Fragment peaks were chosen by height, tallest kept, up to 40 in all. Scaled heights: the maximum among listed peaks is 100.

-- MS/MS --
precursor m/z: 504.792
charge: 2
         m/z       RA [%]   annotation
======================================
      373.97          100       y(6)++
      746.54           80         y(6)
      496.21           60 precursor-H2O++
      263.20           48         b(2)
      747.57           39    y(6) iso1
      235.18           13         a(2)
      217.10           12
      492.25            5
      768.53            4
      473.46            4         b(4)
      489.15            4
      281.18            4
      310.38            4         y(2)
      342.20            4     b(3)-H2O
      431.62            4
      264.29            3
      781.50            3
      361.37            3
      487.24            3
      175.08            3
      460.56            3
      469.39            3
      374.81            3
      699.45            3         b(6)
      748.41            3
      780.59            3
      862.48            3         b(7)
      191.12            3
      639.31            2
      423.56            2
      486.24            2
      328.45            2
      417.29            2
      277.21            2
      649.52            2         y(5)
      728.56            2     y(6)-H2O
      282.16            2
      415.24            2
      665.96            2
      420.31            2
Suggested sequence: FDPILLYK (near certain)
Modifications: none | Molecular formula: C51H77N9O12 | Calculated mass: 1007.5692 Da | Cleavages seen: 5 of 7 | Neutral mass: 1007.569 Da | Order not fixed by the main ion series: F1-D2

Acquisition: Species listed for the study: Bathymodiolus thermophilus and Bathymodiolus azoricus. Sample details: material: gill tissue. The protein sample was treated with trypsin for digestion. Fragment tolerance: 0.5 m/z.